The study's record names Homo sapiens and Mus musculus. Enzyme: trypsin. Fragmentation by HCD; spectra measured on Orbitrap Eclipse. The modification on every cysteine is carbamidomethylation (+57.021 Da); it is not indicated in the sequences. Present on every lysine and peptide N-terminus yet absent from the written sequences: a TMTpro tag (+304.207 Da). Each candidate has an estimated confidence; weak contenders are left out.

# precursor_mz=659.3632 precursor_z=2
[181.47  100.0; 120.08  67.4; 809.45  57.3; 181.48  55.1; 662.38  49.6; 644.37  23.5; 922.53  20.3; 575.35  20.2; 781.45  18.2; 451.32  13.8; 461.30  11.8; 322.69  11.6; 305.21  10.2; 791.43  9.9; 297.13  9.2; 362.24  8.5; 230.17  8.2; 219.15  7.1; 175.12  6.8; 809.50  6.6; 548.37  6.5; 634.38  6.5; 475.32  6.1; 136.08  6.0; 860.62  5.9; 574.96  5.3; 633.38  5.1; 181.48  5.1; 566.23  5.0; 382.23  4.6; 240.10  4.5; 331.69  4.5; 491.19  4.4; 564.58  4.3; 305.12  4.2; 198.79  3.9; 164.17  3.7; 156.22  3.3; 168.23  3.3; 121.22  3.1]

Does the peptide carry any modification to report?
Negative.

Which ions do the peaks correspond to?
y2 (297.13), b1 (362.24), b2 (461.30), b3 (575.35), b4 (662.38), b5 (809.45), b6 (922.53), b4-H2O (644.37), b5-H2O (791.43), a4 (634.38), a5 (781.45), immonium F (120.08), cleaved tag (305.21)

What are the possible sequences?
{"GVNSFLVFM": 0.99}

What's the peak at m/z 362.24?
Peak m/z 362.24 -> b1: the first residue (G), charge 1+.